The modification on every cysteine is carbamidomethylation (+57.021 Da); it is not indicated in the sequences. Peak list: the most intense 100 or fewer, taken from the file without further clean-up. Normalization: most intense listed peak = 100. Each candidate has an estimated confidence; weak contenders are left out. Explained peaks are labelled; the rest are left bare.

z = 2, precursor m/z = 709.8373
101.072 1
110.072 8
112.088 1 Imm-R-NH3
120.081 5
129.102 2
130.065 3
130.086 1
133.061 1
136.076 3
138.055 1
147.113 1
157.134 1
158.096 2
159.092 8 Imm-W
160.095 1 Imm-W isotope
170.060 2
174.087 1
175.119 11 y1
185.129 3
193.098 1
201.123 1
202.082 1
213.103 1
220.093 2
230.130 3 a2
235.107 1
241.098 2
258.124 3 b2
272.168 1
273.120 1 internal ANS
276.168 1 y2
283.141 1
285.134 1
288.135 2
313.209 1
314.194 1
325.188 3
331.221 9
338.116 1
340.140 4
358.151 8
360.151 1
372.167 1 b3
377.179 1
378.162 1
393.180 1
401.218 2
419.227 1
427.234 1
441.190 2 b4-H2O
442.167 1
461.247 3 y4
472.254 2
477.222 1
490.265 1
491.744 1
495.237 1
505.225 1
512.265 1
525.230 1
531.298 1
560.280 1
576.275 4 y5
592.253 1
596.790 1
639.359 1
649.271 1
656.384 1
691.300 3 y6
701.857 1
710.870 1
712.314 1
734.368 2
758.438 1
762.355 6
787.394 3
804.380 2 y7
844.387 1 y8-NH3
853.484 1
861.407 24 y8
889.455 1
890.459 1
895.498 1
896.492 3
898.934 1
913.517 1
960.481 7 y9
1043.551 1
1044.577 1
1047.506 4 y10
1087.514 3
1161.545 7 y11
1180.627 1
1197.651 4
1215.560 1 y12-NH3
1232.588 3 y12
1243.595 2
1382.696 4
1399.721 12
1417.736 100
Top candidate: WANSVGLDDNATR
Assignment confidence: 99%
Lower-ranked matches: none in contention
Modified residues: none
Molecular formula: C59H91N19O22
Monoisotopic mass: 1417.6586 Da
Protein: Trypanothione synthetase, putative (30M24.395, Q586P2)
Location: 357-369
Organism: Trypanosoma brucei
Precursor neutral mass: 1417.660 Da

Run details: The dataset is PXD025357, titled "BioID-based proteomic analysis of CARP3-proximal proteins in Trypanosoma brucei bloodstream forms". Taxonomy: Trypanosoma brucei. The sample: material: cells; time: bloodstream form. Proteins were proteolysed with trypsin. Instrument of acquisition: Q Exactive. Processing: isotope clusters collapsed and converted to charge 1; other peaks left as measured.